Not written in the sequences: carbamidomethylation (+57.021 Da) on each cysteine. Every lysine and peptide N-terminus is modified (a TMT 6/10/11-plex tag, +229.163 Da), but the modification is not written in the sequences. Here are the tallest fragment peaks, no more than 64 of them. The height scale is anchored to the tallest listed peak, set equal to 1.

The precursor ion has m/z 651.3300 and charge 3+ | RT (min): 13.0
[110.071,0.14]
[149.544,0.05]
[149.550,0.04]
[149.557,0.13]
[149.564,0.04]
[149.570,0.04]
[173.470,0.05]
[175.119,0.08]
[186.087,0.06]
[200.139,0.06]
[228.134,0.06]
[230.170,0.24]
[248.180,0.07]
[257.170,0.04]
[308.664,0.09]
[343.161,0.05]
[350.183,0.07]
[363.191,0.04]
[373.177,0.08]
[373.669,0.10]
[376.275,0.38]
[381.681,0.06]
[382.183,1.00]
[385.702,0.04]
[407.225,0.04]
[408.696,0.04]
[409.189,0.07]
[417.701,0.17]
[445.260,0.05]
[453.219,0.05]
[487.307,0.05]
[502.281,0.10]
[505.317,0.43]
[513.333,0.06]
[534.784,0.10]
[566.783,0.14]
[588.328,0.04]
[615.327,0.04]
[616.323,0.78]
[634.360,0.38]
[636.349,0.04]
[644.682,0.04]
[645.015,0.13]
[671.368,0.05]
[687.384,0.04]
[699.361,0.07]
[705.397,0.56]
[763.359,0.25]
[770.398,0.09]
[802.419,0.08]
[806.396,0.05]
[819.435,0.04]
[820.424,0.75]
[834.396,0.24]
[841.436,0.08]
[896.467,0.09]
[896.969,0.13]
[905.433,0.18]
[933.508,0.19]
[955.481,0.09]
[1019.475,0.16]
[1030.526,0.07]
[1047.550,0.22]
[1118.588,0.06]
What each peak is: y1 (376.275) | y2 (505.317) | y3 (634.360) | y4 (705.397) | y5 (820.424) | y6 (933.508) | y7 (1047.550) | y8 (1118.588) | b3 (445.260) | b4 (502.281) | b5 (616.323) | b6 (763.359) | b7 (834.396) | b8 (905.433) | b9 (1019.475) | y2-H2O (487.307) | y4-H2O (687.384) | y5-H2O (802.419) | y7-NH3 (1030.526) | b6-CH4SO (699.361) | b7-CH4SO (770.398) | b8-CH4SO (841.436) | b9-CH4SO (955.481) | a5 (588.328) | a7 (806.396) | internal AN (186.087) | internal NL-CO (200.139) | internal NL (228.134) | internal NLD (343.161) | tag ion (230.170)
Rank 1: GGTGNM[Oxidation]AANLDAEEK
How sure: high
Other possibilities: n/a
Mass error: -2.1 ppm
Bonds covered: 12 of 14
Measured neutral mass: 1950.968 Da
Residues whose order the peaks leave open: G1-T3

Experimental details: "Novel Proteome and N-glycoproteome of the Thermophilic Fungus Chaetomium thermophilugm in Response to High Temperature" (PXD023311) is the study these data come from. Sample organism: Thermochaetoides thermophila. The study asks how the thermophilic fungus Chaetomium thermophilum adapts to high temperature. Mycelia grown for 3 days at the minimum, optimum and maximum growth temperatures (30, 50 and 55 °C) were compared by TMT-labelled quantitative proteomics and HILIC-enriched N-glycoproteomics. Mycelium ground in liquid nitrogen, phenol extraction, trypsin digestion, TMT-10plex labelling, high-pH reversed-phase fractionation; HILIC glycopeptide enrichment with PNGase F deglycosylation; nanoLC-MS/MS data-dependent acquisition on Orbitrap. The sample: strain: CGMCC 3.17990; material: mycelium; medium: CCM medium; time: 3 days growth; temperature: 30, 50 and 55 °C mixed in one TMT set; fraction: 5. The digest was prepared with trypsin. Spectra were acquired by HCD fragmentation; the instrument was Q Exactive Plus.